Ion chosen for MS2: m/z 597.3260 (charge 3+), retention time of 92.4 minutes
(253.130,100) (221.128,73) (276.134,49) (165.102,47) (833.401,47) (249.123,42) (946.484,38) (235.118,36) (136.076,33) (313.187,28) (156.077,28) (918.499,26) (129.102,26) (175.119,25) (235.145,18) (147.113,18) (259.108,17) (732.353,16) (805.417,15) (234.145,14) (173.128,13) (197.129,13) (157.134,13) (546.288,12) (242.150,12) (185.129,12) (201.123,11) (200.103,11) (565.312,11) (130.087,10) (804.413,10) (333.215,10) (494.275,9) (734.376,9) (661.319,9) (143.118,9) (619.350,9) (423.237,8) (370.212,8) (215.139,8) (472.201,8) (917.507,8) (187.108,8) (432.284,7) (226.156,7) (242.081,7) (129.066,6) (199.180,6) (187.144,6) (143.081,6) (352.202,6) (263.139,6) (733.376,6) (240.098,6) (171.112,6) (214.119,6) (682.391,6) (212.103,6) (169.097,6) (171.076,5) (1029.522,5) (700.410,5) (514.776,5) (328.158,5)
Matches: {"LAQIQQAQTSGVAAAVPH": "99%"}
Modifications: none; Matched intensity: 28%; Bonds covered: 9 of 17; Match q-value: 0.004; Source protein: ERGIC-53-like protein (ile-1, G5EDE8); Position in protein: 338-355; Observed mass: 1788.956 Da; Cleavage: one end was not made by the enzyme
Labelled peaks: y1 at 156.077 | a2 at 157.134 | b2 at 185.129 | internal-AAA at 214.119 | y2-H2O at 235.118 | internal-VAA at 242.150 | y2 at 253.130 | b3 at 313.187 | y3 at 352.202 | internal-QIQ at 370.212 | y4 at 423.237 | y5 at 494.275 | y12-NH3^2 at 546.288 | y6 at 565.312 | b6 at 682.391

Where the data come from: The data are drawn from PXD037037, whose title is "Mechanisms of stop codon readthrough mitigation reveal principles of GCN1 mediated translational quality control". Species in the dataset: Caenorhabditis elegans and Homo sapiens. Protease: trypsin. Recorded with HCD fragmentation (instrument: Q Exactive HF).